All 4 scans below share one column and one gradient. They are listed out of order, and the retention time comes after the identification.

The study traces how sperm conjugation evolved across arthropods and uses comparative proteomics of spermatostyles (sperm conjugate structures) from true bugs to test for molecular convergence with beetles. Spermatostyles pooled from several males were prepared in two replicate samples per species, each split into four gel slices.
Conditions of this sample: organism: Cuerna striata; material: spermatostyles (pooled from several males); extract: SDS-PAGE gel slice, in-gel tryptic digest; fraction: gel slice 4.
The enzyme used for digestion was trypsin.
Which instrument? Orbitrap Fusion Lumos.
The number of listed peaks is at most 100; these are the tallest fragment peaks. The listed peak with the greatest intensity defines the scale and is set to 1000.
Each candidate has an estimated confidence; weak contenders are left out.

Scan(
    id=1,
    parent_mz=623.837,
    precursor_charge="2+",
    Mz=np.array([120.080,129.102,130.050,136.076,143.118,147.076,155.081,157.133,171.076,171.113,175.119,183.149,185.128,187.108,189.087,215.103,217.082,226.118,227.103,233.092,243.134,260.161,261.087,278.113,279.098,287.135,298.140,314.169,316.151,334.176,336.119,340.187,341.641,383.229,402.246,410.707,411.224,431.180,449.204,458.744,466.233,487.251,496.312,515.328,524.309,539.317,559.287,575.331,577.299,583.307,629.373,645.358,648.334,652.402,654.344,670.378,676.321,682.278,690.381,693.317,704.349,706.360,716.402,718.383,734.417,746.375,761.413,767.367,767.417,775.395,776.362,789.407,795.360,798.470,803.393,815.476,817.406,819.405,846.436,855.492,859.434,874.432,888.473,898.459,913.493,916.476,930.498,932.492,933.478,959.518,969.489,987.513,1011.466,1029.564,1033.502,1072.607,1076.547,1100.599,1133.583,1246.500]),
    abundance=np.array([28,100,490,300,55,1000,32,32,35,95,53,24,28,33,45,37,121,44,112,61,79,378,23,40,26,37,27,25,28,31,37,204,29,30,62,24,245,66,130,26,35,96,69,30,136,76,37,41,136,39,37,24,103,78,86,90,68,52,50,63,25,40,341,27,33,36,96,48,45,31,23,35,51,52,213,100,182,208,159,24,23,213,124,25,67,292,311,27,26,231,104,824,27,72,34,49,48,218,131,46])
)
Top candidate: LGYDKPELALQ (confident)
Annotated peaks:
- y1, 147.076
- b9, 987.513
- y1-NH3, 130.050
- y2, 260.161
- Y immonium, 136.076
- b8, 916.476
- internal-PELA, 411.224
- a9, 959.518
- b10, 1100.599
- b7, 803.393
- internal-PEL, 340.187
- internal-PELAL, 524.309
- b5, 577.299
- y10, 1133.583
- b4, 449.204
- internal-PE, 227.103
- b2, 171.113
- y6, 670.378
- y2-NH3, 243.134
- y8, 913.493
- a2, 143.118
- y7, 798.470
- a10, 1072.607
- internal-GYD, 336.119
- b5-H2O, 559.287
- internal-LA-CO, 157.133
- b3, 334.176
- a7, 775.395
- internal-LA, 185.128
- b8^2, 458.744
- internal-YD, 279.098
- b8-H2O, 898.459
- y3-NH3, 314.169
Retention time: 70.7 min

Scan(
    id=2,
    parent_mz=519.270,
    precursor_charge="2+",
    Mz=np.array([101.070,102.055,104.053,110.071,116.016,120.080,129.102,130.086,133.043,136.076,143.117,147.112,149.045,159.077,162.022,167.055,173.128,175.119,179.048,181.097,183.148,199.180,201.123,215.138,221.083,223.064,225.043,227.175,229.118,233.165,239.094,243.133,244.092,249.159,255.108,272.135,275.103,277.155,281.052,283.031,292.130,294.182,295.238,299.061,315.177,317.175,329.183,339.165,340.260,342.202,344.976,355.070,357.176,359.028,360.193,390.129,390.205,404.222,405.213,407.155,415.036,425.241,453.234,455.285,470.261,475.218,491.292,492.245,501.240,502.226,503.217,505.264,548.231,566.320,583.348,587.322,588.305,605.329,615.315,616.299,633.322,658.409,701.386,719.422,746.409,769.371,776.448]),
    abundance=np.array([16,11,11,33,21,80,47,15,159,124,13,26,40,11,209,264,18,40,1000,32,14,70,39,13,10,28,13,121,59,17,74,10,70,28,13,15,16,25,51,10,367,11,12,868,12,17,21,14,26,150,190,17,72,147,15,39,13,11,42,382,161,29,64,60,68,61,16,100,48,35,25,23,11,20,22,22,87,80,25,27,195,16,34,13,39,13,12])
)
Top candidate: YQDIILIC[Carbamidomethyl] (fairly confident)
Annotated peaks:
- y1, 179.048
- b3, 407.155
- b2, 292.130
- b5, 633.322
- C(cam) immonium, 133.043
- internal-DII, 342.202
- Y immonium, 136.076
- a5, 605.329
- internal-QDI, 357.176
- internal-QDII, 470.261
- internal-DIIL, 455.285
- y3, 405.213
- b6, 746.409
- b3-NH3, 390.129
- b4-H2O, 502.226
- b5-NH3, 616.299
- internal-IIL, 340.260
- b4-NH3, 503.217
- b5-H2O, 615.315
- b2-NH3, 275.103
- Q immonium, 101.070
Retention time: 97.4 min

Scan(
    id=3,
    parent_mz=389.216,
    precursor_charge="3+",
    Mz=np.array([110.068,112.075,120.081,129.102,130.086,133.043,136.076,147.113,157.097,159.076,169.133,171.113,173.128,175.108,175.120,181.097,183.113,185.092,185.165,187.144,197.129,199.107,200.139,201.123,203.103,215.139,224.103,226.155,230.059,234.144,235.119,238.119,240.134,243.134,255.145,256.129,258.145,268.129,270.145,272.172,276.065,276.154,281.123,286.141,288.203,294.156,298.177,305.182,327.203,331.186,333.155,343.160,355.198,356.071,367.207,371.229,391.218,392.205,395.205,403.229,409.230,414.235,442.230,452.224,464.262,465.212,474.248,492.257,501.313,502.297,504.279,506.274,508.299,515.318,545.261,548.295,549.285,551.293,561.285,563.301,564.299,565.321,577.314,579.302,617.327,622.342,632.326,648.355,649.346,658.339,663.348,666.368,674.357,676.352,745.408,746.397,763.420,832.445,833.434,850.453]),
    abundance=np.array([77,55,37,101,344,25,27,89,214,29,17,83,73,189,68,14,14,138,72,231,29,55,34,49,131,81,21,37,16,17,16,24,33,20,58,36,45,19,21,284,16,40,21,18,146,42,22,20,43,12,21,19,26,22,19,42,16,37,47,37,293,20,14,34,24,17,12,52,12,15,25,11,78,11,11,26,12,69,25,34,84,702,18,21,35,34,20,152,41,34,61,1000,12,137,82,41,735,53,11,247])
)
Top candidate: TTISPTGVHPR (confident)
Annotated peaks:
- y6, 666.368
- y7, 763.420
- y5, 565.321
- y3, 409.230
- y2, 272.172
- y8, 850.453
- internal-TI-CO, 187.144
- internal-GV, 157.097
- a2, 175.108
- y6-H2O, 648.355
- b2-H2O, 185.092
- b2, 203.103
- internal-GV-CO, 129.102
- internal-PT-CO, 171.113
- y7-H2O, 745.408
- internal-TI, 215.139
- y4, 508.299
- internal-IS-CO, 173.128
- y1, 175.120
- y2-NH3, 255.145
- internal-PT, 199.107
- y8-H2O, 832.445
- internal-PTGVH, 492.257
- internal-IS, 201.123
- internal-TGVH, 395.205
- internal-TGV, 258.145
- internal-GVH, 294.156
- y6-NH3, 649.346
- y7-NH3, 746.397
- y3-NH3, 392.205
- internal-PTG, 256.129
- b7, 658.339
- internal-TGV-H2O, 240.134
- internal-TI-H2O, 197.129
- internal-TG, 159.076
- internal-PTGV, 355.198
- y5-NH3, 548.295
- internal-PTG-H2O, 238.119
- b3-H2O, 298.177
- internal-SPT-H2O, 268.129
- internal-SPTG, 343.160
- internal-SPT, 286.141
- internal-HP, 235.119
- y3-H2O, 391.218
- internal-PT-H2O, 181.097
- internal-IS-H2O, 183.113
- y8-NH3, 833.434
Retention time: 37.0 min

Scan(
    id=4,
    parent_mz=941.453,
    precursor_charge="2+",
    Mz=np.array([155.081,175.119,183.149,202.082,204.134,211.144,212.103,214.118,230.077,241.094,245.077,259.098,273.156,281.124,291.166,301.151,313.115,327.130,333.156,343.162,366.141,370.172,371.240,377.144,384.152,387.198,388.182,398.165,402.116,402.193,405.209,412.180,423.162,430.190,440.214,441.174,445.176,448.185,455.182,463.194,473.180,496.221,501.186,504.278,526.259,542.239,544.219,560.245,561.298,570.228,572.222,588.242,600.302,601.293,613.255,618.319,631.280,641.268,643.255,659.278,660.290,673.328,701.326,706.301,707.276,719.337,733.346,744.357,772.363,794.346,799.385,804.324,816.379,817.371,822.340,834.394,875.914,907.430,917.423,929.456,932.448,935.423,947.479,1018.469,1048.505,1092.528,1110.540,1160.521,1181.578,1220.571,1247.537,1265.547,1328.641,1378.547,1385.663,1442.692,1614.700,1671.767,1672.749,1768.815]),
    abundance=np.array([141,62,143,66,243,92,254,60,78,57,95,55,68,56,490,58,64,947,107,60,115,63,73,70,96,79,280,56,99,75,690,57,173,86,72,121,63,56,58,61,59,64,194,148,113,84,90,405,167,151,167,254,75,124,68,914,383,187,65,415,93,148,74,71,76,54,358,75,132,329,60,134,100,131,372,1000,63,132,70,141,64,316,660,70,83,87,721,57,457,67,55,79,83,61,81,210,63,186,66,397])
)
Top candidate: IPGGDGGFAYITN[Deamidated]GGVNSGK (confident)
Annotated peaks:
- y9, 834.394
- internal-PGGD, 327.130
- y7, 618.319
- y11, 1110.540
- y4, 405.209
- y10, 947.479
- y3, 291.166
- y12, 1181.578
- y19, 1768.815
- y8, 733.346
- b10, 935.423
- y4-NH3, 388.182
- internal-PGG, 212.103
- y2, 204.134
- y15, 1442.692
- y18, 1671.767
- y6, 561.298
- y5, 504.278
- a8, 673.328
- a2, 183.149
- internal-PG, 155.081
- b9, 772.363
- a10, 907.430
- y9-NH3, 817.371
- y7-NH3, 601.293
- internal-PGGDGG, 441.174
- internal-GGFA, 333.156
- y9-H2O, 816.379
- internal-PGGDG, 384.152
- b2, 211.144
- y11-H2O, 1092.528
- y13, 1328.641
- b11, 1048.505
- y14, 1385.663
- y4-H2O, 387.198
- internal-GGD, 230.077
- b8, 701.326
- b5, 440.214
- internal-DGGF, 377.144
- y3-H2O, 273.156
- internal-NS, 202.082
- prec-H2O^2, 932.448
- internal-VN, 214.118
- internal-VNS, 301.151
Retention time: 78.9 min